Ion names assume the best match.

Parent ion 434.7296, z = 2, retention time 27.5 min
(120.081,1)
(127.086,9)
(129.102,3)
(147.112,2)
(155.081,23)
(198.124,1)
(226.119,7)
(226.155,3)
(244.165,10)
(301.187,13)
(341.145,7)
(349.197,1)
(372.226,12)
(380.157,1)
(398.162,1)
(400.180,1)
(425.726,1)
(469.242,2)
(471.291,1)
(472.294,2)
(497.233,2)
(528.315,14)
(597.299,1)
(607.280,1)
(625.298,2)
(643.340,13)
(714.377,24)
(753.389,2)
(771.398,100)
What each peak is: 127.086 -> a2; 129.102 -> y1-H2O; 147.112 -> y1; 155.081 -> b2; 198.124 -> a3; 226.119 -> b3; 226.155 -> y2-H2O; 244.165 -> y2; 301.187 -> y3; 341.145 -> b4; 372.226 -> y4; 380.157 -> b5-H2O; 425.726 -> precursor-H2O++; 469.242 -> a6; 471.291 -> y5; 497.233 -> b6; 528.315 -> y6; 597.299 -> a8; 607.280 -> b8-H2O; 625.298 -> b8; 643.340 -> y7; 714.377 -> y8; 753.389 -> y9-H2O; 771.398 -> y9
Potential peptides:
* PGADGVAGPK, 0.99
Modified residues: none
Molecular formula: C37H61N11O13
Intensity explained: 98%
Bonds covered: 9 of 9
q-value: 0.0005
Taxon: Rattus norvegicus
Measured neutral mass: 867.445 Da
Cleavage: one end was not made by the enzyme
Residues the ladder does not order: none

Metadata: Sample from Rattus norvegicus. Recorded for this sample: material: decellularized polycaprolactone fiber reinforced biotube. Proteins were subjected to digestion with trypsin. Acquired on Orbitrap Fusion with HCD.